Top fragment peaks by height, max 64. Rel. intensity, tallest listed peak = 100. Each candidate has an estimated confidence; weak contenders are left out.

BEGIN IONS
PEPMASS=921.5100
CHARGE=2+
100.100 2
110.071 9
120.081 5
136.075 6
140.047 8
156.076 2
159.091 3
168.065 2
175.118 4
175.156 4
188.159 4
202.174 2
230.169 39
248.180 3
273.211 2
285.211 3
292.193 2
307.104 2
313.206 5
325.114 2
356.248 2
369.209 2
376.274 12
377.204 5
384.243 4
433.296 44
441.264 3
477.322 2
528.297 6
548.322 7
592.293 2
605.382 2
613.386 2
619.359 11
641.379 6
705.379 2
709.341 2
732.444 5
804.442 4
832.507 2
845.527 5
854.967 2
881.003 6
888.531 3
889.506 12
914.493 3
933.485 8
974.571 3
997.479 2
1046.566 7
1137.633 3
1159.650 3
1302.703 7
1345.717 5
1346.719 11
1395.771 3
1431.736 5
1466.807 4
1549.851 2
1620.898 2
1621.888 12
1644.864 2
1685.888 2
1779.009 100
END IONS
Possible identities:
- [TMT6plex]-M[Oxidation]AGSLYELIADGK[TMT6plex] [0.99]
Modifications: a TMT 6/10/11-plex tag on the N-terminus, oxidation on M1 and a TMT 6/10/11-plex tag on K13
Calculated mass: 1841.0010 Da
Explained intensity: 46%
Backbone bonds with an ion: 10 of 12
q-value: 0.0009
Taxon: Nematostella vectensis
Order not shown by the fragments: A2-S4
Fragment ions: Y immonium = 136.08 | cleaved tag = 230.17 | y1 = 376.27 | b1 = 377.20 | b2-64 = 384.24 | y2 = 433.30 | b3-64 = 441.26 | b4-64 = 528.30 | y3 = 548.32 | b4 = 592.29 | y4 = 619.36 | b5-64 = 641.38 | b5 = 705.38 | y5 = 732.44 | b6-64 = 804.44 | y6 = 845.53 | prec-64^2 = 889.51 | b7-64 = 933.49 | y7 = 974.57 | b7 = 997.48 | b8-64 = 1046.57 | y8 = 1137.63 | b9-64 = 1159.65 | b11-64 = 1345.72

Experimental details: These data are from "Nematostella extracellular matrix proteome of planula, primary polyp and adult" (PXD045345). The origin of the sample is Nematostella vectensis. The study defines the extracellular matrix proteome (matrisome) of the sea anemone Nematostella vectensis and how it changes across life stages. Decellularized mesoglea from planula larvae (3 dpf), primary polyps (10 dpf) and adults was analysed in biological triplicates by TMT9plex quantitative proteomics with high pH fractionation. The sample: material: decellularized mesoglea (extracellular matrix). Digest: trypsin. The data come from Q Exactive.